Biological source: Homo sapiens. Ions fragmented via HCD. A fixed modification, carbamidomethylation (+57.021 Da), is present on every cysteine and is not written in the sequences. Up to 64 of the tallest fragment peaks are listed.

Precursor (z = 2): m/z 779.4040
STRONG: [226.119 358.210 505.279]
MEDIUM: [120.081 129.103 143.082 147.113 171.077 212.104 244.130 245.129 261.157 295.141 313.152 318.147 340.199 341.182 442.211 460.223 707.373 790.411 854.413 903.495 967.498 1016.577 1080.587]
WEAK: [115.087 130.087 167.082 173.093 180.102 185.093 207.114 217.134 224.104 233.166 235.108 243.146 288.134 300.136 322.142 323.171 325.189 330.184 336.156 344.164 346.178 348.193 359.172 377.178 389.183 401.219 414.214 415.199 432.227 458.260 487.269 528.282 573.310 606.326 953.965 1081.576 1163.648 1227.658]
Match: AATSFILM[+15.9949]TTFPNK (very high, 99%)
Modifications: oxidation on M8 | Molecular formula: C71H112N16O21S | Monoisotopic mass: 1556.7909 Da | Precursor mass error: +1.7 ppm | Bond coverage: 12 of 13 | From protein: NSFL1 cofactor p47 (NSFL1C, Q9UNZ2) | Position in protein: 333-346 | Neutral mass: 1556.793 Da | Residues the ladder does not order: none
Fragment ions: {"147.11": "y1", "261.16": "y2", "358.21": "y3", "505.28": "y4", "606.33": "y5", "707.37": "y6", "854.41": "y7", "967.50": "y8", "1080.59": "y9", "1227.66": "y10", "143.08": "b2", "244.13": "b3", "129.10": "y1-H2O", "130.09": "y1-NH3", "243.15": "y2-H2O", "340.20": "y3-H2O", "341.18": "y3-NH3", "487.27": "y4-H2O", "790.41": "y7-CH4SO", "903.50": "y8-CH4SO", "1016.58": "y9-CH4SO", "1163.65": "y10-CH4SO", "226.12": "b3-H2O", "313.15": "b4-H2O", "460.22": "b5-H2O", "573.31": "b6-H2O", "115.09": "a2", "173.09": "internal AT", "207.11": "internal SF-CO", "212.10": "internal PN", "217.13": "internal FP-CO", "235.11": "internal SF", "245.13": "internal FP", "318.15": "internal TSF-H2O", "330.18": "internal SFI-H2O", "336.16": "internal TSF", "346.18": "internal TFP", "348.19": "internal SFI", "359.17": "internal FPN", "120.08": "immonium F"}